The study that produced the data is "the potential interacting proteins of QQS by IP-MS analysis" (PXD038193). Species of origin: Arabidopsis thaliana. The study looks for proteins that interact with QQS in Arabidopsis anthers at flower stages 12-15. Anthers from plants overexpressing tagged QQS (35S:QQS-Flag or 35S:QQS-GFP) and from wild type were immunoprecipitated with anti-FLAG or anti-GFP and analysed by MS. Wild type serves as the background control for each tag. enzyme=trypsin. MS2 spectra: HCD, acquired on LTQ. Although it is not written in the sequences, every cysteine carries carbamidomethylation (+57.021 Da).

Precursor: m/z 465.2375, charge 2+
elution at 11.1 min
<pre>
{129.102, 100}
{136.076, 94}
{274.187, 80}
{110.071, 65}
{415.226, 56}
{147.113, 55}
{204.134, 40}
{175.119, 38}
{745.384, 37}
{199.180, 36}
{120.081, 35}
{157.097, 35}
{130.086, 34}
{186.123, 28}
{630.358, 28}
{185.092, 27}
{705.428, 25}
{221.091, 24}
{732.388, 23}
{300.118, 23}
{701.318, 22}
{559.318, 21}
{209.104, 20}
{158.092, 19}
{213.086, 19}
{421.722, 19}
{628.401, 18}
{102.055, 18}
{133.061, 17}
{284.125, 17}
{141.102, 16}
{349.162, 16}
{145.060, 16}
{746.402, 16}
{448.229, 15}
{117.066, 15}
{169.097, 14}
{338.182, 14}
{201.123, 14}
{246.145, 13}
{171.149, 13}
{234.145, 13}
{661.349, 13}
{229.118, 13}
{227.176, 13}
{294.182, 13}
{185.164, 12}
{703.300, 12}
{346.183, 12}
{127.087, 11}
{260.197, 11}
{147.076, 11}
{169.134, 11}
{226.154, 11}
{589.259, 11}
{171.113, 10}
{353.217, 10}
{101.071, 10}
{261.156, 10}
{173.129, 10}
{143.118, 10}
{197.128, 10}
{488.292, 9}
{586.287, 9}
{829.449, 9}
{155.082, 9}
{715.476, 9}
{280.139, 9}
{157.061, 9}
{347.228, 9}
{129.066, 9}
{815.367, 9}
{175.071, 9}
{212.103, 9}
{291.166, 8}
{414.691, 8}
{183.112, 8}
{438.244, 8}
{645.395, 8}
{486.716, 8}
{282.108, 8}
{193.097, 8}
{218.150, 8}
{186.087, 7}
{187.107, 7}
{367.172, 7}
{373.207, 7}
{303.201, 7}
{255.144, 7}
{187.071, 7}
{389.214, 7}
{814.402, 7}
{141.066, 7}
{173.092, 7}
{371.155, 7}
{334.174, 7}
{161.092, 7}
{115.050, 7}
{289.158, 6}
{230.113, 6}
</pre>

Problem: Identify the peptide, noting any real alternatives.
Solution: SPDAAVDVR (confidence 0.99)

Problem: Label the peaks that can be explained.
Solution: 157.097 (a2) | 158.092 (y1-NH3) | 175.119 (y1) | 185.092 (b2) | 274.187 (y2) | 282.108 (b3-H2O) | 284.125 (int. PDA) | 300.118 (b3) | 371.155 (b4) | 389.214 (y3) | 421.722 (y8^2) | 559.318 (y5) | 630.358 (y6) | 745.384 (y7)

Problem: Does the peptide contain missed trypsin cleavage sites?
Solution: No site was missed.

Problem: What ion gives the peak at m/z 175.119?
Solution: m/z 175.119 = y1; the last residue (R), charge 1+.

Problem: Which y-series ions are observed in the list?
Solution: y1, y2, y3, y5, y6, y7 and y8.